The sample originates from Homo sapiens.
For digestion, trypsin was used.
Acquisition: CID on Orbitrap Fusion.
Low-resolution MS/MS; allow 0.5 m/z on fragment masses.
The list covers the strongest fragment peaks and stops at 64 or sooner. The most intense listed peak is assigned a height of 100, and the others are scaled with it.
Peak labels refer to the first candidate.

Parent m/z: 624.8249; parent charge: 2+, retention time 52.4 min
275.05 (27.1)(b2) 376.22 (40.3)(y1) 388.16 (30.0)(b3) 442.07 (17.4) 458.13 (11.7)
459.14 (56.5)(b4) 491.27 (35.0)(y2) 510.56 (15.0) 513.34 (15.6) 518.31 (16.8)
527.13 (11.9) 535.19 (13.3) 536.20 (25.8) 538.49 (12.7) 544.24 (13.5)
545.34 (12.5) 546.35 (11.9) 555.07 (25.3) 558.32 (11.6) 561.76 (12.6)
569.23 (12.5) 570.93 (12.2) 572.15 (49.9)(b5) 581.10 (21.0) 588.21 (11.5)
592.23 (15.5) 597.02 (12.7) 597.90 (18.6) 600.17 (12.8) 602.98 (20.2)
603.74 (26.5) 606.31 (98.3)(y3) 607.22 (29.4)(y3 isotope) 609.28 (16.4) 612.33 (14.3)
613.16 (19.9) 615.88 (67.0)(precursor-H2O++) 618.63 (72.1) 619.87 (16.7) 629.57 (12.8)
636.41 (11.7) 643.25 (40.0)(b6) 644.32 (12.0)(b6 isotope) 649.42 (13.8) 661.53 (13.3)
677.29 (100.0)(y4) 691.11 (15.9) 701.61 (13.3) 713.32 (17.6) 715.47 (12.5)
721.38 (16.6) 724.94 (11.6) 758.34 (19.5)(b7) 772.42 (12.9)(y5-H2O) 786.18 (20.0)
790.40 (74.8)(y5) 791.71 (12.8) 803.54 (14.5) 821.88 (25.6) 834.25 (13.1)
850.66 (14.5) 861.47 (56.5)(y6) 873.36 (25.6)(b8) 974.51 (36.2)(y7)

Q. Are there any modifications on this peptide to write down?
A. Yes. What should be reported: carbamidomethylation on C2 and a TMT 6/10/11-plex tag on K9.

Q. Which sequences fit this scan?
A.
1. NC[Carbamidomethyl]LALADDK[TMT6plex] 99%

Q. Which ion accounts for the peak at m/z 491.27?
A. m/z 491.27, ion y2, the last 2 residues (DK), charge 1+.